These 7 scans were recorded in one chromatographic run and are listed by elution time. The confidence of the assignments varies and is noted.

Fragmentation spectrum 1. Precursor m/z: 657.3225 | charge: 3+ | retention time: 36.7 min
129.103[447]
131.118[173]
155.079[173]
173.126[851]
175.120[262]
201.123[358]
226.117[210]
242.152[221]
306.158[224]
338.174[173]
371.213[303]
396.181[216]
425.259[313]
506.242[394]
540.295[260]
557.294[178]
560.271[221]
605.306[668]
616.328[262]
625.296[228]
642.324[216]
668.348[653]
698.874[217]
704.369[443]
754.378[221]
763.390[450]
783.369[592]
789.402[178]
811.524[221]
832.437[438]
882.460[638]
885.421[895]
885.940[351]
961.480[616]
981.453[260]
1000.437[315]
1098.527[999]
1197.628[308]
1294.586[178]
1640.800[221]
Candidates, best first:
* SLEDEAKVHEQVVAEMR (0.99)
Theoretical neutral mass: 1968.9575 Da | Explained intensity: 54% | Backbone bonds with an ion: 13 of 16 | Measured neutral mass: 1968.946 Da
Peak assignments: 1098.527 is y9 | 885.421 is y15^2 | 173.126 is a2 | 605.306 is y5 | 961.480 is y8 | 763.390 is y13^2 | 704.369 is y6 | 832.437 is y7 | 506.242 is y4 | 201.123 is b2 | 1197.628 is y10 | 175.120 is y1 | 625.296 is b11-NH3^2 | 306.158 is y2 | 754.378 is y13-H2O^2 | 1640.800 is y14 | 698.874 is y12^2

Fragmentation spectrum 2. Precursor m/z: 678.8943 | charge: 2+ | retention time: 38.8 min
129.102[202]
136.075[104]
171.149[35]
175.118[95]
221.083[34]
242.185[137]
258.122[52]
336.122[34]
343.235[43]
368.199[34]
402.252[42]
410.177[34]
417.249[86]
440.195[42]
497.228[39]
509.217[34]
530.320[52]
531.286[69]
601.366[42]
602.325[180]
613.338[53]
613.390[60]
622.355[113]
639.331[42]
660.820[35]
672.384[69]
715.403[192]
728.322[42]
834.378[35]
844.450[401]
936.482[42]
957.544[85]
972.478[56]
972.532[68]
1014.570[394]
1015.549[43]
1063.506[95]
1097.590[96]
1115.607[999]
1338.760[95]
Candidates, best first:
* LKTGIENALLER (0.99)
Theoretical neutral mass: 1355.7773 Da | Explained intensity: 63% | Backbone bonds with an ion: 10 of 11 | Measured neutral mass: 1355.774 Da
Peak assignments: 1115.607 is y10 | 844.450 is y7 | 1014.570 is y9 | 715.403 is y6 | 242.185 is b2 | 622.355 is y11^2 | 1097.590 is y10-H2O | 175.118 is y1 | 417.249 is y3 | 957.544 is y8 | 613.338 is y11-H2O^2 | 530.320 is y4 | 343.235 is b3 | 601.366 is y5

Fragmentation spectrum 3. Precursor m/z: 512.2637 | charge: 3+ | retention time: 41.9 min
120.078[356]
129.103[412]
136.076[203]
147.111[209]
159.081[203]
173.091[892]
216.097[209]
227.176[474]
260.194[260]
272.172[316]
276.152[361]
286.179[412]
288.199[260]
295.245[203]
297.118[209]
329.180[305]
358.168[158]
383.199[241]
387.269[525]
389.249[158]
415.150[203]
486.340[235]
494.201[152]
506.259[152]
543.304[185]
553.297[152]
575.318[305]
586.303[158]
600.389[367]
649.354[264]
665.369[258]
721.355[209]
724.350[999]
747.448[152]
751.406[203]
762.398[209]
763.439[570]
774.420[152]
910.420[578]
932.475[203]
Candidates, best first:
* SQLEQGEYNVVLR (0.99)
Theoretical neutral mass: 1533.7787 Da | Explained intensity: 25% | Backbone bonds with an ion: 7 of 12 | Measured neutral mass: 1533.769 Da
Peak assignments: 763.439 is y6 | 387.269 is y3 | 600.389 is y5 | 329.180 is b3 | 288.199 is y2 | 486.340 is y4 | 216.097 is b2 | 932.475 is y8-NH3 | 136.076 is Imm-Y | 506.259 is p-H2O^3

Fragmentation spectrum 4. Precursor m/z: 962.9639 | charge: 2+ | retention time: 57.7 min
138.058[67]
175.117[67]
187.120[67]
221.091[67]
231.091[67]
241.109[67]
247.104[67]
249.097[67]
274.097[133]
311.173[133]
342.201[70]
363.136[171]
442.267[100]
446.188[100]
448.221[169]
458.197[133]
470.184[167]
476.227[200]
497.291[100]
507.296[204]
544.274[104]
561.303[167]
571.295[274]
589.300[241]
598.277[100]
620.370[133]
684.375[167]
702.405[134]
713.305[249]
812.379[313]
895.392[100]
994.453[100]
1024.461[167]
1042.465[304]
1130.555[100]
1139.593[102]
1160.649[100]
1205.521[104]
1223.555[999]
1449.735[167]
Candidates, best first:
* M(ox)TGGLLIPDQEKDVTEY (0.90)
Theoretical neutral mass: 1923.9136 Da | Explained intensity: 42% | Backbone bonds with an ion: 5 of 16 | Measured neutral mass: 1923.913 Da
Peak assignments: 1223.555 is y10 | 571.295 is b6-H2O | 589.300 is b6 | 476.227 is b5 | 363.136 is b4 | 684.375 is b7-H2O | 1449.735 is y12 | 702.405 is b7 | 1205.521 is y10-H2O | 994.453 is y8-NH3 | 221.091 is a2 | 249.097 is b2

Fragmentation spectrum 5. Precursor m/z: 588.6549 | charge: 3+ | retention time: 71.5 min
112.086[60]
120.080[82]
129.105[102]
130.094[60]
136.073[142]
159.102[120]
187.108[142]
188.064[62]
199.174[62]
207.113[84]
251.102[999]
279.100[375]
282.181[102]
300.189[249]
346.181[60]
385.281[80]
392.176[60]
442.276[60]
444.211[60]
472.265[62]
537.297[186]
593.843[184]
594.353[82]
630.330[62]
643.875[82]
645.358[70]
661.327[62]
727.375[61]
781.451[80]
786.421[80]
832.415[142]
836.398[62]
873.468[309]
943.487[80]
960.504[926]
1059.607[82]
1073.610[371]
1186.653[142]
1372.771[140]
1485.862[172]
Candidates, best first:
* DYLSVLLSSSERPAVK (0.90)
Theoretical neutral mass: 1762.9465 Da | Explained intensity: 72% | Backbone bonds with an ion: 6 of 15 | Measured neutral mass: 1762.943 Da
Peak assignments: 251.102 is a2 | 960.504 is y9 | 279.100 is b2 | 1073.610 is y10 | 873.468 is y8 | 300.189 is y3-NH3 | 537.297 is y10^2 | 593.843 is y11^2 | 1485.862 is y14 | 136.073 is Imm-Y | 187.108 is int. SV | 1186.653 is y11 | 1372.771 is y13 | 786.421 is b7-H2O | 943.487 is y9-NH3 | 112.086 is Imm-R-NH3 | 392.176 is b3

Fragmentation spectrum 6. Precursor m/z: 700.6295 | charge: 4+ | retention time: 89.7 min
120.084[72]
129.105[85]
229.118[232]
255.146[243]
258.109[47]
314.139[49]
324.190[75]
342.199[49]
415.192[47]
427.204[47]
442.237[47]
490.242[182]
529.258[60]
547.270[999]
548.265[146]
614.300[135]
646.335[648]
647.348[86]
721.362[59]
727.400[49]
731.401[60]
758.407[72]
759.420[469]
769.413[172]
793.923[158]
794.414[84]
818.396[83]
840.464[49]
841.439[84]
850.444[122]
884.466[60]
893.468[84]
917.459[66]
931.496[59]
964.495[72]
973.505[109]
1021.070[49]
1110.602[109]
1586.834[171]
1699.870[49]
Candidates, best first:
* EVIPTDKVEVGFKDLDAAILVGSMPR (0.85)
* EVIPTDKVDVAFKDLDAAILVGSMPR (0.05)
More than one sequence is compatible with the scan.
Theoretical neutral mass: 2798.4888 Da | Explained intensity: 61% | Backbone bonds with an ion: 9 of 25 | Measured neutral mass: 2798.489 Da
Peak assignments (first sequence): 547.270 is y5 | 646.335 is y6 | 759.420 is y7 | 255.146 is y2-NH3 | 229.118 is b2 | 490.242 is y4 | 1110.602 is b10 | 893.468 is b16^2 | 324.190 is b3-H2O | 964.495 is b18^2 | 120.084 is Imm-F | 529.258 is y5-H2O | 884.466 is b16-H2O^2 | 342.199 is b3 | 258.109 is int. DAA

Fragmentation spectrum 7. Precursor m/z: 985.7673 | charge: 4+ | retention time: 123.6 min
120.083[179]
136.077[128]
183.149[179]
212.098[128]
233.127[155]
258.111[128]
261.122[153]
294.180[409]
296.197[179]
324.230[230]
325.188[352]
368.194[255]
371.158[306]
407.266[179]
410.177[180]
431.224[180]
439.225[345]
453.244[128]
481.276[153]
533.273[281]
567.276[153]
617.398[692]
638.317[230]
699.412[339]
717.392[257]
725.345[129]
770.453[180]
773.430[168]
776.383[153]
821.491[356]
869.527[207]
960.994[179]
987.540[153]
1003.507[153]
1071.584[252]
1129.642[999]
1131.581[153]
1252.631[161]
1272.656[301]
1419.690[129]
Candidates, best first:
* AIAFSAGVPVVPGTDGPISSLQQAQEFSNSYGFPIIFK (0.60)
Measured neutral mass: 3939.040 Da
Peak assignments: 617.398 is y5 | 294.180 is y2 | 821.491 is y7 | 325.188 is int. AGVP | 1272.656 is y11 | 717.392 is b8 | 1071.584 is y9 | 324.230 is int. PII | 120.083 is Imm-F | 296.197 is int. VPV | 407.266 is y3 | 136.077 is Imm-Y

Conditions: Source organism: Cyprinus carpio. Conditions of this sample: material: skin mucus; treatment: non-exposed control; group: non-exposed control. The digest was prepared with trypsin. Measurements were performed with TripleTOF 5600 as the instrument.